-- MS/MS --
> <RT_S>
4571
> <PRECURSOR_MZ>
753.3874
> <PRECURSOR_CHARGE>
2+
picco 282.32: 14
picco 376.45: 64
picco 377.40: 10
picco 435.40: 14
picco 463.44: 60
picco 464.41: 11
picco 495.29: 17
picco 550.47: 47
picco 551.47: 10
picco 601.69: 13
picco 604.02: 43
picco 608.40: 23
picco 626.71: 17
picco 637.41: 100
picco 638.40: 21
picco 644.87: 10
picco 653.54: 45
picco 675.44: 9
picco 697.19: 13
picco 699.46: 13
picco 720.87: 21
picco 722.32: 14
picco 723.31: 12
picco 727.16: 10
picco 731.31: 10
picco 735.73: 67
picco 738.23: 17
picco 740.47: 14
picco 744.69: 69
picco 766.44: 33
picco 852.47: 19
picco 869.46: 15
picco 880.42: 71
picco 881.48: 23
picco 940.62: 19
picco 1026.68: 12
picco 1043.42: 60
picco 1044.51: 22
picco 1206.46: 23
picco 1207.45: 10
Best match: ISVYYNESSSK(+229.16) [0.99]
Molecular formula: C64[13C]4H105N14[15N]O23
Calculated mass: 1504.7612 Da
Precursor error: -0.7 ppm
Bonds covered: 8 of 10
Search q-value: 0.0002
Protein: Tubulin beta-6 chain (Tubb6, Q922F4)
Organism: Mus musculus
Order taken from the database: none
Fragment assignments: y(1) (376.45) | y(3) (550.47) | y(4) (637.41) | y(5) (766.44) | y(6) (880.42) | y(8) (1206.46) | y(8)++ (604.02) | y(9)++ (653.54) | y(10)++ (697.19) | b(6) (740.47) | b(7) (869.46) | b(3)-H2O (282.32) | b(5)-H2O (608.40) | b(6)-H2O (722.32) | b(7)-NH3 (852.47) | a(4) (435.40) | y(2) or b(4) (463.44) | y(7)-NH3 or b(9)-NH3 (1026.68) | y(7) or b(9) (1043.42) | precursor-H2O++ (744.69) | y(1) iso1 (377.40) | y(3) iso1 (551.47) | y(4) iso1 (638.40) | y(6) iso1 (881.48) | y(8) iso1 (1207.45)

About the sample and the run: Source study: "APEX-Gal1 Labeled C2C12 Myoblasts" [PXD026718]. Material from Mus musculus was analysed. Experimental condition: strain: C2C12; material: myoblast cells; treatment: APEX-galectin-1 proximity labeling; extract: streptavidin enrichment of biotinylated proteins. Protein digestion was performed with trypsin. Run on Orbitrap Fusion, fragmented with CID. Fragment tolerance: 0.5 m/z.